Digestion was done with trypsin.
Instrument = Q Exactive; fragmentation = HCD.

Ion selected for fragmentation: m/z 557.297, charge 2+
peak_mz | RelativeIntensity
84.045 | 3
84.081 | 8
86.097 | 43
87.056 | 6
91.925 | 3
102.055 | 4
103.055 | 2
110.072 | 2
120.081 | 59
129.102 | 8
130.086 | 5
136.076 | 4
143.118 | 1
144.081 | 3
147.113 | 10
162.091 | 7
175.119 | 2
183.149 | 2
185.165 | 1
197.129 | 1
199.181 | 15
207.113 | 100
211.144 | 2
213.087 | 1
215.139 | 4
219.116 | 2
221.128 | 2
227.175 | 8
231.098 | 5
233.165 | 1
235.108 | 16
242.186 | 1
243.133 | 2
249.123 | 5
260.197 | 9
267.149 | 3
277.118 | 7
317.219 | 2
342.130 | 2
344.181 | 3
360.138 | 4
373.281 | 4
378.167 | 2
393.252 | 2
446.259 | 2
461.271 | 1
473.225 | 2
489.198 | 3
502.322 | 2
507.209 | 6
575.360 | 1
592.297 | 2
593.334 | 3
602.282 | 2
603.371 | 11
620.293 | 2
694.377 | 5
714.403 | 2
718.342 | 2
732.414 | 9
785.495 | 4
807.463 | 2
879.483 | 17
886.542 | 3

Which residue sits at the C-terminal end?
K, lysine.

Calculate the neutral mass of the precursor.
1112.579 Da; that is (m/z − 1.00728) times 2.

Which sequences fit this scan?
{"SFFETEILK": "99%"}

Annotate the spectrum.
imm. E-H2O (84.045), imm. K-NH3 (84.081), imm. L/I (86.097), imm. E (102.055), imm. F (120.081), y1-H2O (129.102), y1-NH3 (130.086), y1 (147.113), internal IL-CO (199.181), a2 (207.113), internal ET-H2O (213.087), internal EI-CO (215.139), internal IL (227.175), internal ET (231.098), b2 (235.108), y2-H2O (242.186), internal EI (243.133), internal FE-CO (249.123), y2 (260.197), internal FE (277.118), internal ETE-H2O (342.130), internal TEI (344.181), internal ETE (360.138), y3 (373.281), internal FET (378.167), internal ETEI (473.225), y4 (502.322), internal FETE (507.209), y5 (603.371), y6-H2O (714.403), y6 (732.414), y7 (879.483)